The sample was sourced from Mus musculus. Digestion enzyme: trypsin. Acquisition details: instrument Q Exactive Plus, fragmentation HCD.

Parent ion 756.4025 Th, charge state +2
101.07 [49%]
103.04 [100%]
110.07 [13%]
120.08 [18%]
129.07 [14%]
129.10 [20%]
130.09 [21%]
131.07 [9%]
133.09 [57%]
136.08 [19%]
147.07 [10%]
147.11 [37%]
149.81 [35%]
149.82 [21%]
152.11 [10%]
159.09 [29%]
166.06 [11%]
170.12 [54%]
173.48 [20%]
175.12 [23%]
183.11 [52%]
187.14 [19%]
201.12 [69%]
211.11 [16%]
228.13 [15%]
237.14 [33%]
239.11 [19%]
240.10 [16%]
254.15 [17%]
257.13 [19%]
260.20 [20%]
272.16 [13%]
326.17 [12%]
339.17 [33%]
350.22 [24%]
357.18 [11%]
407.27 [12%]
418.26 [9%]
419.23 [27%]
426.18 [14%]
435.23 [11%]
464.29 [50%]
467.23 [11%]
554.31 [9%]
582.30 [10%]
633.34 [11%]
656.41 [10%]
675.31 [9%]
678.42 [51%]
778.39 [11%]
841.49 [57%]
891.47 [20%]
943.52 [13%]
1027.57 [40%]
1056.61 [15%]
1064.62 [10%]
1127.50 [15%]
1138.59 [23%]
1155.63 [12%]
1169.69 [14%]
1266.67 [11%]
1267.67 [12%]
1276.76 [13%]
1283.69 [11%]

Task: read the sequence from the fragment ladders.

The precursor's neutral mass is 1510.790 Da, given m/z 756.4025 and charge 2+.

y fragments, read from the C-terminus, starting with one water and one proton (19.018):
y1 147.11: +128.09 = K
y2 260.20: +113.09 = L/I
y3 407.27: +147.07 = F
y4 464.29: +57.02 = G
y(n) 678.42: +214.13 = maybe L/I + T; order not shown
y(n) 841.49: +163.07 = Y
y(n) 1027.57: +186.08 = W
y(n) 1155.63: +128.06 = Q
y(n) 1283.69: +128.06 = Q
From the final y ion to the whole peptide (MH+): 228.11 = maybe D + L/I, or E + V, or M + P; order not shown

From these steps alone: [228.11]QQWY[214.13]GFLK. Any L could be I.

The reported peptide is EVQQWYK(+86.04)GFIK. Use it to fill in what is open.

228.11 Da is EV, whose residues add up to 228.111.
214.13 Da is K(+86.04), whose residues add up to 214.132.
The peptide's calculated mass is 1510.782 Da.

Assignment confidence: high
Assignments: 101.07: imm. Q, 120.08: imm. F, 129.10: y1-H2O, 130.09: y1-NH3, 136.08: imm. Y, 147.11: y1, 159.09: imm. W, 201.12: a2, 211.11: b2-H2O, 260.20: y2, 339.17: b3-H2O, 357.18: b3, 407.27: y3, 419.23: internal K(+86.04)GF, 435.23: internal YK(+86.04)G, 464.29: y4, 467.23: b4-H2O, 582.30: internal YK(+86.04)GF, 678.42: y5, 841.49: y6, 1027.57: y7, 1138.59: y8-NH3, 1155.63: y8, 1266.67: y9-NH3, 1267.67: y9-NH3 isotope, 1283.69: y9